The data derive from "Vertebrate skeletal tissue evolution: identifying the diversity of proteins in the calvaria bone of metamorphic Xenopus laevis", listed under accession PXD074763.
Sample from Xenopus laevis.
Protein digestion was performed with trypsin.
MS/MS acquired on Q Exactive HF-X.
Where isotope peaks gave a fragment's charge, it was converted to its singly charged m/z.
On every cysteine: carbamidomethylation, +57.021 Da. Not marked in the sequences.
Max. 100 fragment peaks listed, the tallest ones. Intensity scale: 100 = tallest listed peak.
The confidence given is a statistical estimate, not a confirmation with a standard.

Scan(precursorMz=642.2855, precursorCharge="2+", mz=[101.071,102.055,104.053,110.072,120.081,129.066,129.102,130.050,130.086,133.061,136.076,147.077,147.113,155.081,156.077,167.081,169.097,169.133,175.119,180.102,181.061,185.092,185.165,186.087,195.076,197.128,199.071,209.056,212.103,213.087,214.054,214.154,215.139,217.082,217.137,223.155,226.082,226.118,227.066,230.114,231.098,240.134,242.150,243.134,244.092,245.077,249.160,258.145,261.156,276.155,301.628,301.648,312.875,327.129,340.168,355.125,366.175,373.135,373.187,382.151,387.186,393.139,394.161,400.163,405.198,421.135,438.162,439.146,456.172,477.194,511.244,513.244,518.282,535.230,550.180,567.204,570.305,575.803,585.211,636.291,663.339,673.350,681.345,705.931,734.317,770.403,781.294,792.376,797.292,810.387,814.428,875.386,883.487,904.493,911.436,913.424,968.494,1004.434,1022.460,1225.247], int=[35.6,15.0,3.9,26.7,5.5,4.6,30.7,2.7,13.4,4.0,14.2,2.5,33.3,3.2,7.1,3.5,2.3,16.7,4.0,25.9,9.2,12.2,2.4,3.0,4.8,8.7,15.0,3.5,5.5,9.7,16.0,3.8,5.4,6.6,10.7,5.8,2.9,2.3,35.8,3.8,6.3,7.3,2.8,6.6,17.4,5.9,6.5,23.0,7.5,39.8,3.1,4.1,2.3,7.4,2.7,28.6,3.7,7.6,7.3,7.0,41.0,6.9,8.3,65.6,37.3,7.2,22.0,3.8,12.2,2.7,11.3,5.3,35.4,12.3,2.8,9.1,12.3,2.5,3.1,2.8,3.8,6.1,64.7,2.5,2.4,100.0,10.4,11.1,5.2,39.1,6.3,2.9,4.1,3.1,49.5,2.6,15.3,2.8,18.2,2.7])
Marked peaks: 147.113 -> y1+ +K | 276.155 -> y2+ +E | 405.198 -> y3+ +E | 518.282 -> y4+ +L | 681.345 -> y5+ +Y | 810.387 -> y6+ +E | 911.436 -> y7+ +T | 245.077 -> b2+ +ED | 373.135 -> b3+ +Q | 129.102 -> y1-H2O+ | 130.086 -> y1-NH3+ | 258.145 -> y2-H2O+ | 387.186 -> y3-H2O+ | 663.339 -> y5-H2O+ | 792.376 -> y6-H2O+ | 1022.460 -> y8-NH3+ | 511.244 -> y8-H2O++ | 227.066 -> b2-H2O+ | 355.125 -> b3-H2O+ | 456.172 -> b4-H2O+ | 585.211 -> b5-H2O+ | 102.055 -> a1+ | 217.082 -> a2+ | 212.103 -> QT-H2O internal | 213.087 -> TE-H2O internal | 215.139 -> LE-CO internal | 230.114 -> QT internal | 231.098 -> TE internal | 243.134 -> LE internal | 244.092 -> DQ internal | 394.161 -> TEY internal | 101.071 -> Q immonium | 136.076 -> Y immonium
Proposed sequence: EDQTEYLEEK - 99%
Mods: none
Formula: C54H82N12O24
Monoisotopic mass: 1282.5565 Da
Mass error: -0.0 ppm
Share of listed intensity explained: 53%
Bond coverage: 8 of 9
Observed mass: 1282.556 Da
Order not shown by the fragments: E1-D2